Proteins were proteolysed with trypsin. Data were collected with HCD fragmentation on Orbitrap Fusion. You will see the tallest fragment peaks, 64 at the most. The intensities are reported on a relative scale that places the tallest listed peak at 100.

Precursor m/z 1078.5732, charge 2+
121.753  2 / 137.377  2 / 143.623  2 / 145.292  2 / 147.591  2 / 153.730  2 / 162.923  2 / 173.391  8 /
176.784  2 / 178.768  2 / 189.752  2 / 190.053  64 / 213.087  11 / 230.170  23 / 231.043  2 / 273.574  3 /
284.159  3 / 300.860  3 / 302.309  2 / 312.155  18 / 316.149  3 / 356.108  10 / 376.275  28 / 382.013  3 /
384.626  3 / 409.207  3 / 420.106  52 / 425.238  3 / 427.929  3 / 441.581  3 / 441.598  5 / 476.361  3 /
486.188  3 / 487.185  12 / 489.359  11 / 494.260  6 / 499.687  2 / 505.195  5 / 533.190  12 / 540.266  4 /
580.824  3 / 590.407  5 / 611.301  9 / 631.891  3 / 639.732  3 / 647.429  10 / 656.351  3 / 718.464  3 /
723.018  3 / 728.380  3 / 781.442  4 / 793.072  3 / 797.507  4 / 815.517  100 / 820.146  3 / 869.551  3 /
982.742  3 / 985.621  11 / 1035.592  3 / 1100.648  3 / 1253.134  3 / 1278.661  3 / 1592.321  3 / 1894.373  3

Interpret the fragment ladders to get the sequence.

Precursor: m/z 1078.5732; charge: 2+; neutral mass: 2155.132 Da.

For the y series, read from the C-terminus and start from water plus a proton (19.018):
y1 376.275: +357.257 = K(+229.16)
y2 489.359: +113.084 = L/I
y3 590.407: +101.048 = T
y4 647.429: +57.022 = G
y5 718.464: +71.035 = A
y6 815.517: +97.053 = P
y8 985.621: +170.104 = possibly A + V, or G + L/I
y9 1100.648: +115.027 = D
Delta mass, final y ion to intact peptide (MH+): 1055.49 = residues left unassigned

b ladder from the N-terminus, baseline proton = 1.007:
b1 190.053: +189.046 = M(+15.99) with the terminal +42.01
b3 420.106: +230.053 = a mass that would fit D + D
b4 533.190: +113.084 = L/I

From b 533.190, y 1100.648 and the neutral mass: 523.31 = residues left unassigned

Sequence with mass gaps: [Acetyl]-M[Oxidation]<230.053>L<523.31>D<170.104>PAGTLK[TMT6plex]. L is written for L/I.

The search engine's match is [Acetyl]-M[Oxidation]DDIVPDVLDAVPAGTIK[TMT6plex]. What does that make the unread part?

The gap of 230.053 is DD, calculated 230.054.
The gap of 523.31 is VPDVL, calculated 523.301.
The gap of 170.104 is AV, calculated 170.106.
Calculated mass 2155.129 Da; observed 2155.132 Da.

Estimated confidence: very strong
Marked peaks: y1 (376.275), y2 (489.359), y3 (590.407), y4 (647.429), y5 (718.464), y6 (815.517), y8 (985.621), y9 (1100.648), b1 (190.053), b3 (420.106), b4 (533.190), y6-H2O (797.507), b3-CH4SO (356.108), a4 (505.195), internal PD (213.087), internal VPD (312.155), internal DIVP (425.238), internal PDVLD (540.266), internal PDVLDA (611.301), cleaved tag (230.170)